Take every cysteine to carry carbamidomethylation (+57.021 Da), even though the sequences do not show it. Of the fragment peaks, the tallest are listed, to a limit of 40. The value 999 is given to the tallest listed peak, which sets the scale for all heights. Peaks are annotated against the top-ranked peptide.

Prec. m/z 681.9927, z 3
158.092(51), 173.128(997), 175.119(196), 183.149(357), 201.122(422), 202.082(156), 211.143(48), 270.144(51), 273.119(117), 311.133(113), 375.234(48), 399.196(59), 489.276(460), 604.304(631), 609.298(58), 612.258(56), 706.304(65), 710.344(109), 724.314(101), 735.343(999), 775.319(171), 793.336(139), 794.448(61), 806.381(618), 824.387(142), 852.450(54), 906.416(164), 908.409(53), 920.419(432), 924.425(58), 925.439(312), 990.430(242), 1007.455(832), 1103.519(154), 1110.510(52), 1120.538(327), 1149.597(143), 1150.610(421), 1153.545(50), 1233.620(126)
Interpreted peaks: [(175.119, "y1"), (375.234, "y3"), (489.276, "y4"), (604.304, "y5"), (735.343, "y6"), (806.381, "y7"), (920.419, "y8"), (1007.455, "y9"), (1120.538, "y10"), (1233.620, "y11"), (201.122, "b2"), (924.425, "b9"), (158.092, "y1-NH3"), (990.430, "y9-NH3"), (1103.519, "y10-NH3"), (270.144, "b3-H2O"), (793.336, "b8-H2O"), (906.416, "b9-H2O"), (173.128, "a2"), (202.082, "int(SN)"), (273.119, "int(SNA)")]
What it could be:
1. SLSSEGSYLLSNAMDNTVR	0.98
Explained intensity: 75%; Bond coverage: 11 of 18; Observed mass: 2042.956 Da; Residues the ladder does not order: S1-L2, S3-Y8, T17-V18

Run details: Sample species: Homo sapiens. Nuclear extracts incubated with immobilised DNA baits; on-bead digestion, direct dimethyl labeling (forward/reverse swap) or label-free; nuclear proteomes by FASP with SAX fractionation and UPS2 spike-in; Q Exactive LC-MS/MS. Conditions of this sample: strain: K562; treatment: none (nuclear proteome); extract: nuclear extract, FASP digest; method: label-free, SAX fractionation; fraction: SAX pH 6. Fragmented by HCD.